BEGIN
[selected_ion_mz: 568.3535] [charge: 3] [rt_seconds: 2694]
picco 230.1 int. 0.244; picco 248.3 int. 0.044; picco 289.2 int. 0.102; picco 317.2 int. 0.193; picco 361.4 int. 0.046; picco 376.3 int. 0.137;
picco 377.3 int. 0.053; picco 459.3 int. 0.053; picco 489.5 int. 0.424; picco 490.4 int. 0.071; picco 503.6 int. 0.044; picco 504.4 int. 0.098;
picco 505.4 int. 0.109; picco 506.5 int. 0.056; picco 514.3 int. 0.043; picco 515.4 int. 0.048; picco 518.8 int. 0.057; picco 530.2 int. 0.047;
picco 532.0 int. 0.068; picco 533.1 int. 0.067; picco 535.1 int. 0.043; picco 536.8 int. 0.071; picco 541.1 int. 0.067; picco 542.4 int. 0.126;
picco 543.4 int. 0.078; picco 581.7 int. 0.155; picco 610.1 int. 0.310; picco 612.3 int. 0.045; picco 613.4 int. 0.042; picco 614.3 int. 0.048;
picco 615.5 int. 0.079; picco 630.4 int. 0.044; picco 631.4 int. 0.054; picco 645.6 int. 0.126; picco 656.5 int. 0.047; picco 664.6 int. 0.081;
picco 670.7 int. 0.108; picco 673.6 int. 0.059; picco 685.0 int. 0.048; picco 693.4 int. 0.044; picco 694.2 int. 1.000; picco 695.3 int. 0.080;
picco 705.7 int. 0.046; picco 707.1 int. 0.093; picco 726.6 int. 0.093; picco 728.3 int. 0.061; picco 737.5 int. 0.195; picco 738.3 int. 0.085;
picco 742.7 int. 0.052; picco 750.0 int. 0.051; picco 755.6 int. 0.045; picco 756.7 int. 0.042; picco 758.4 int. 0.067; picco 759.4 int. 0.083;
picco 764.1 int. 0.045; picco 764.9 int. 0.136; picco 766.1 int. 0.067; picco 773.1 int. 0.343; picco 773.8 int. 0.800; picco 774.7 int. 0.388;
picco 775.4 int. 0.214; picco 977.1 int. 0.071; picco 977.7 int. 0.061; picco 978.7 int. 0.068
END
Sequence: [+229.1629]-SPAGPSPFK[+229.1629]K[+229.1629]
ID confidence: 0.99
Alternatives: none close
Chemical formula: C71[13C]12H134N15[15N]3O19 | Monoisotopic mass: 1702.0386 Da | Mass error: +0.0 ppm | Explained intensity: 36% | Bond coverage: 6 of 9 | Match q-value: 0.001 | From protein: Uncharacterized protein (PCAL00307_LOCUS7782, A0A6S8T4P3) | Position in protein: 19-28 | Species: Pelagomonas calceolata
Peak identities:
289.2  a1
317.2  b1
376.3  y1
489.5  y4²⁺
542.4  b4
581.7  y6²⁺
610.1  y7²⁺
645.6  y8²⁺
664.6  b9²⁺
694.2  y9²⁺
726.6  b6
977.7  y4

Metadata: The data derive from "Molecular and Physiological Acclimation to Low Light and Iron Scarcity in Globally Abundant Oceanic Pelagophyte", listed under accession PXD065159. This sample is of Pelagomonas calceolata origin. Sample conditions: strain: CCMP1756; material: cells; medium: Aquil synthetic seawater; mixed conditions: iron replete, deplete and resupply at high and low light, day and night, plus pooled reference; fraction: 10. The peptides result from digestion with trypsin. Instrument and fragmentation method: LTQ Orbitrap Velos, CID. Expect fragment mass errors of up to 0.5 m/z.